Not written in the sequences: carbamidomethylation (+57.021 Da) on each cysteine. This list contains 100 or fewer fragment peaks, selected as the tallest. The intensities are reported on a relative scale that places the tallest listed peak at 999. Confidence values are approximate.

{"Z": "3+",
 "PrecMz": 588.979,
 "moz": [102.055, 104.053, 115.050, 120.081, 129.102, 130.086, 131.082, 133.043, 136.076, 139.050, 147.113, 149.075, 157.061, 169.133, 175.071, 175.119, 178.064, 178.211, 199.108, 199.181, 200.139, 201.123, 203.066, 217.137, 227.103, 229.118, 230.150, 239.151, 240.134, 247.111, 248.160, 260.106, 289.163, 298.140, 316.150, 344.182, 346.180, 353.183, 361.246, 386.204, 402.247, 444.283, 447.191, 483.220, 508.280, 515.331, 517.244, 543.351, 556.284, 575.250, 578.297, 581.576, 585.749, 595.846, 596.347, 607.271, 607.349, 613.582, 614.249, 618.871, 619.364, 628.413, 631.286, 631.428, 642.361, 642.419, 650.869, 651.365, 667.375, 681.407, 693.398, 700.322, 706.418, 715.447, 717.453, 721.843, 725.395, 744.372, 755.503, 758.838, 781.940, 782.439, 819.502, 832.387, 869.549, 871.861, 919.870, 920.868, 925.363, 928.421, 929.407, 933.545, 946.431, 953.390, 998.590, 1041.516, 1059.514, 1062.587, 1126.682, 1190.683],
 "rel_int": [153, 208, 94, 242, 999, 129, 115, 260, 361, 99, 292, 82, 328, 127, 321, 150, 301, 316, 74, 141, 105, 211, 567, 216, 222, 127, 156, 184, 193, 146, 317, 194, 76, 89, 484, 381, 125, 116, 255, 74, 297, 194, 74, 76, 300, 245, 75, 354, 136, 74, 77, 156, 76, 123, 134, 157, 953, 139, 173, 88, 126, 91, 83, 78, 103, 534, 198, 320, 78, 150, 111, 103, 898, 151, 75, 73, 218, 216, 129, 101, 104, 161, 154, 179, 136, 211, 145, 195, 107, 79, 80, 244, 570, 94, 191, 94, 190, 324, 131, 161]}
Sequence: SDLMQKENIVVM[+15.9949]LTK
Confidence: firm
Could also be: nothing close
PTMs: oxidation on M12; Theoretical neutral mass: 1763.9161 Da; Share of listed intensity explained: 60%; Residues the ladder does not order: S1-D2
Assignments: 147.11 is y1; 248.16 is y2; 361.25 is y3; 508.28 is y4; 607.35 is y5; 706.42 is y6; 819.50 is y7; 933.55 is y8; 1062.59 is y9; 1190.68 is y10; 595.85 is y10++; 725.40 is y12++; 781.94 is y13++; 203.07 is b2; 316.15 is b3; 447.19 is b4; 575.25 is b5; 832.39 is b7; 946.43 is b8; 1059.51 is b9; 129.10 is y1-H2O; 130.09 is y1-NH3; 230.15 is y2-H2O; 444.28 is y4-CH4SO; 543.35 is y5-CH4SO; 642.42 is y6-CH4SO; 755.50 is y7-CH4SO; 869.55 is y8-CH4SO; 998.59 is y9-CH4SO; 1126.68 is y10-CH4SO; 650.87 is y11-H2O++; 651.37 is y11-NH3++; 693.40 is y12-CH4SO++; 298.14 is b3-H2O; 928.42 is b8-H2O; 929.41 is b8-NH3; 175.07 is a2; 201.12 is int. DL-CO; 229.12 is int. DL; 247.11 is int. VM[+15.9949]; 260.11 is int. MQ; 346.18 is int. VVM[+15.9949]; 386.20 is int. QKE; 517.24 is int. MQKE; 102.06 is immonium E; 104.05 is immonium M; 596.35 is y10++ isotope; 782.44 is y13++ isotope

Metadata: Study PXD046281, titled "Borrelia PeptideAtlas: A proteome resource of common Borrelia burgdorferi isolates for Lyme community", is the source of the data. The origin of the sample is Borreliella burgdorferi. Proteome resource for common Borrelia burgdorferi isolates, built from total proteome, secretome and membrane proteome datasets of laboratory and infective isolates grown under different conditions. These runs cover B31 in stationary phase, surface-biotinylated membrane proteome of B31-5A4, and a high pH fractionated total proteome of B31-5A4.